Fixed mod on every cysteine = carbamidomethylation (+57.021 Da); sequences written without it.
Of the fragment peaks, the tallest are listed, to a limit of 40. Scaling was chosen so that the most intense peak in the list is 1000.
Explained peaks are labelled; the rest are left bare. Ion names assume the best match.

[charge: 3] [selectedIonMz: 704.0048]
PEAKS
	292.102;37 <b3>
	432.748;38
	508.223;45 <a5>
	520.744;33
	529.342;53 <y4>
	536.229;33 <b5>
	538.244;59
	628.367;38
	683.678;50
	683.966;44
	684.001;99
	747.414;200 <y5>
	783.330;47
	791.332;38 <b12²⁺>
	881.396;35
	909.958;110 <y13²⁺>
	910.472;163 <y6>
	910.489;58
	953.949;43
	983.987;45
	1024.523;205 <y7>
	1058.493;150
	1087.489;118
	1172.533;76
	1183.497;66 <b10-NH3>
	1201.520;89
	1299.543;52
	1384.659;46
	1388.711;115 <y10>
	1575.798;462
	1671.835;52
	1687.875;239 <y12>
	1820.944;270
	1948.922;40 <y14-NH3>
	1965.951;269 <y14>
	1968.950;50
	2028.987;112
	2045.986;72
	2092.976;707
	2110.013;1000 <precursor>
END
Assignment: GSM(+15.99)MLWHNLNYW(+31.99)QLLR
Conf.: 85%
Calculated mass: 2108.9924 Da; Error: +0.1 ppm; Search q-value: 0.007; From protein: Peroxisomal carnitine O-octanoyltransferase (Crot, Q9DC50); Protein's organism: Mus musculus

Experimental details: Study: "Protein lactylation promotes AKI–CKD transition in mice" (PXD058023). The sample was sourced from Mus musculus. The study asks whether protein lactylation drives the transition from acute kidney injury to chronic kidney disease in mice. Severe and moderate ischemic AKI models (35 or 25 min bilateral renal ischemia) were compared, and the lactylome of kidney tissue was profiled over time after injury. Experimental condition: material: kidney. Protease used: trypsin. Spectra were acquired on timsTOF Pro. Fragments with a clear isotope pattern were recalculated as singly charged ions.